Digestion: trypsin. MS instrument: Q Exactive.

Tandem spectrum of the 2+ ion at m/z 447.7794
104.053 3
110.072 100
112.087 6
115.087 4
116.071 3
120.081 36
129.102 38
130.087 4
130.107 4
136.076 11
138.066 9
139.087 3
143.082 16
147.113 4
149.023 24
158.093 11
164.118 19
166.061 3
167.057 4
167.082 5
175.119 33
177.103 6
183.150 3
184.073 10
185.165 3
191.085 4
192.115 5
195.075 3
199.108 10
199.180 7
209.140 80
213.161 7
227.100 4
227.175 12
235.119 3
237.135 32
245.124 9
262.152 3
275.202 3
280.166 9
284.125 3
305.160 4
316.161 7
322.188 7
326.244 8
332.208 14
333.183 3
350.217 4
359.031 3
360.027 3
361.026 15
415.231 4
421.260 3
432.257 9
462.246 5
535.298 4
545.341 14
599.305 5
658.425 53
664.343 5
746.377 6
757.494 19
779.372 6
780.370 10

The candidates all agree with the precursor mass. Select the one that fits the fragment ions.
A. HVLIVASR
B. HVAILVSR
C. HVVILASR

A, that is, HVLIVASR. Matched ions (b and y): 8 for A, 6 for B and 6 for C.

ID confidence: near certain
Fragment ions: immonium H = 110.072 | immonium R-NH3 = 112.087 | y1-NH3 = 158.093 | y1 = 175.119 | int VL-CO = 185.165 | int LI-CO = 199.180 | a2 = 209.140 | int VL = 213.161 | int LI = 227.175 | b2 = 237.135 | y2-NH3 = 245.124 | y2 = 262.152 | y3-NH3 = 316.161 | int VLI = 326.244 | b3-H2O = 332.208 | b3 = 350.217 | y4-NH3 = 415.231 | y4 = 432.257 | y5 = 545.341 | y6 = 658.425 | y7 = 757.494